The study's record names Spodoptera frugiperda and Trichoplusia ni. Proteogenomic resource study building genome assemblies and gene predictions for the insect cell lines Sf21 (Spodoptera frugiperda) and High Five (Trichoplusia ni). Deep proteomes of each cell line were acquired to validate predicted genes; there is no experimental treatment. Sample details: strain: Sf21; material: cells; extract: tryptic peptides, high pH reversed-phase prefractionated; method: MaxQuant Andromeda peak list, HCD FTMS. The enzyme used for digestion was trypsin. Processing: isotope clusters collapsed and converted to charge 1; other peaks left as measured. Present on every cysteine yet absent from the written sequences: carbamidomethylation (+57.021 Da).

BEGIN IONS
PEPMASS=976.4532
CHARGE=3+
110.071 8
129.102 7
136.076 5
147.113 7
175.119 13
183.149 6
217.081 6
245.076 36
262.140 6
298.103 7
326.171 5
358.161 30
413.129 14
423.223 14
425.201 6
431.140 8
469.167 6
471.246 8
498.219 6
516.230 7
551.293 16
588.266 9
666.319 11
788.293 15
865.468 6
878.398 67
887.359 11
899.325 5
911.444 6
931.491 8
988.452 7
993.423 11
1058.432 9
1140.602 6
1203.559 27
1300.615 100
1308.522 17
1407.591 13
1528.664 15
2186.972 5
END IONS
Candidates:
#1 DELLAAQPDHDAHDVPPIDPDDAAAYR (0.90)
Elemental formula: C126H187N35O46; Calculated mass: 2926.3369 Da; Bond coverage: 12 of 26; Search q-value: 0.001; Organism: Spodoptera frugiperda; Order not shown by the fragments: D1-E2, A5-Q7, P8-D14, P17-I18, P20-D21, A23-Y26
Assigned peaks: 110.071 = immonium H; 136.076 = immonium Y; 175.119 = y1; 217.081 = a2; 245.076 = b2; 326.171 = internal PID; 358.161 = b3; 423.223 = internal PPID; 471.246 = b4; 551.293 = y5; 666.319 = y6; 878.398 = y8; 993.423 = y9; 1203.559 = y11; 1300.615 = y12; 1528.664 = b14; 2186.972 = y20